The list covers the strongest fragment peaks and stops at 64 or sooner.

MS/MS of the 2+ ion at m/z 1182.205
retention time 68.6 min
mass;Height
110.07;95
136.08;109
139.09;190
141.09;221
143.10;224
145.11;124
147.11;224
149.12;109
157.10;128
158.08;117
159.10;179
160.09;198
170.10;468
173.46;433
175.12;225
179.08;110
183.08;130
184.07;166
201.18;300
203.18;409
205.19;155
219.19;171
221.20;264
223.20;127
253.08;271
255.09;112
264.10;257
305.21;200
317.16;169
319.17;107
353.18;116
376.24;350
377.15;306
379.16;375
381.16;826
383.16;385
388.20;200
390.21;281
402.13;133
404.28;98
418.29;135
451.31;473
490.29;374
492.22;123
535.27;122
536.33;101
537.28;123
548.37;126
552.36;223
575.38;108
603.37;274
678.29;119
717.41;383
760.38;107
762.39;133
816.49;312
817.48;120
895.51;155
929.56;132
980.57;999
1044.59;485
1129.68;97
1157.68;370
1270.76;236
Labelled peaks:
y1	451.31
y2	552.36
y6	980.57
b1	376.24
b2	490.29
b3	603.37
b4	717.41
b5	816.49
b6	929.56
b7	1044.59
b8	1157.68
b9	1270.76
a3	575.38
a8	1129.68
cleaved tag	305.21
Assignment: [iTRAQ8plex]-ANINVLDLIIPPSFTK[iTRAQ8plex] (prob. 0.99)
Modifications: an iTRAQ 8-plex tag on the N-terminus and an iTRAQ 8-plex tag on K16
Molecular formula: C96[13C]14H183N25[15N]2O29
Share of listed intensity explained: 34%
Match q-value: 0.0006
From protein: Titin (A0A480SN35)
Taxon: Sus scrofa
Measured neutral mass: 2362.395 Da
Order taken from the database: P11-F14

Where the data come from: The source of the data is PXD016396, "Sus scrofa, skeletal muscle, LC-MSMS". organism=Sus scrofa domesticus. The sample: run type: fraction series; strain: Duroc x Landrace x Large White crossbred; material: longissimus dorsi skeletal muscle; multiplexed diets: control (1.31% lysine), lysine deficiency (0.83% lysine), lysine rescue, pooled reference; fraction: 14. Cleavage enzyme: trypsin. Which instrument and fragmentation? Orbitrap Fusion and HCD.